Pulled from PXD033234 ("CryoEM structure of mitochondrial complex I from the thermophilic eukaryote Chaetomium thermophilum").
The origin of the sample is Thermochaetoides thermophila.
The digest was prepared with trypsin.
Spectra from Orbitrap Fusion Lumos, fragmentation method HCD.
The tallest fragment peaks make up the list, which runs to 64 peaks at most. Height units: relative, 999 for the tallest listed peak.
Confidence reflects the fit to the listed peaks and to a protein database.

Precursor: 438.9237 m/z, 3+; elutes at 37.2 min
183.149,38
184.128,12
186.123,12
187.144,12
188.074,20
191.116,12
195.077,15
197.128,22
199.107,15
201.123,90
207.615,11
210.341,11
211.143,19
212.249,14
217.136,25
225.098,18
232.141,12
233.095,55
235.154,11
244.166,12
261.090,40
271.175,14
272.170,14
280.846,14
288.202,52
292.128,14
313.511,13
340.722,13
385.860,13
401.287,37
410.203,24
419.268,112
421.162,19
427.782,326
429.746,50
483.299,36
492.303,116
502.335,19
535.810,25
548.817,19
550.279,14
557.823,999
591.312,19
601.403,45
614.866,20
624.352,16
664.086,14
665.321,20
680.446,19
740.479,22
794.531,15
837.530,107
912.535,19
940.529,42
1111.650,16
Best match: SIMEPVRTILR (confidence 99%)
Mods: none; Chemical formula: C57H103N17O16S; Monoisotopic mass: 1313.7489 Da; Precursor error: +0.3 ppm; Share of listed intensity explained: 75%; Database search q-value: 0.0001; Protein match: NADH:ubiquinone reductase (non-electrogenic) (CTHT_0027180, G0S6X2); Species: Chaetomium thermophilum; Precursor neutral mass: 1313.749 Da; Residues the ladder does not order: S1-I2, P5-R7, L10-R11
Peak annotations: internal PV at 197.128, b2 at 201.123, internal ME-28 at 233.095, internal ME at 261.090, y2-17 at 271.175, y2 at 288.202, y3 at 401.287, y7-17(2+) at 419.268, y7(2+) at 427.782, y8-18(2+) at 483.299, y8(2+) at 492.303, y4 at 502.335, y9-18(2+) at 548.817, y9(2+) at 557.823, internal PVRTIL at 680.446, y6-17 at 740.479, y7-17 at 837.530